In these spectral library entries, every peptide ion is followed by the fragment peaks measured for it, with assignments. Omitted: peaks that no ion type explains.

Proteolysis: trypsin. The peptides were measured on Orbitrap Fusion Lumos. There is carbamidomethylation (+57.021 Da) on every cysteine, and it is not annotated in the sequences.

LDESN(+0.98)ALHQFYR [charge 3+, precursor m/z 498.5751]
136.076 49 Y immonium
175.119 36 y1
201.124 45 a2
229.119 25 b2
274.104 11 int. SN(+0.98)A
314.097 10 int. DES-H2O
332.111 7 int. DES
338.180 11 y2
375.689 30 y5^2
447.137 6 int. DESN(+0.98)
467.749 17 y7^2
485.253 19 y3
525.265 13 y8^2
568.780 19 y9^2
613.312 52 y4
624.297 28 y10-H2O^2
633.302 20 y10^2
690.816 37 y11^2
750.371 100 y5
863.455 42 y6
934.488 19 y7
1049.522 12 y8
Confidence in the match: 99%

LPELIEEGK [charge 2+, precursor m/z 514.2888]
102.055 5 E immonium
129.102 24 y1-H2O
130.086 11 y1-NH3
147.113 22 y1
183.150 10 a2
187.108 9 y2-NH3
211.145 6 b2
316.151 10 y3-NH3
333.177 6 y3
340.188 13 b3
457.746 100 y8^2
462.221 10 y4
575.303 17 y5
688.391 39 y6
799.427 4 y7-H2O
817.430 35 y7
914.481 41 y8
Confidence in the match: 85%
Other contenders: LPELIEADK (confidence 5%)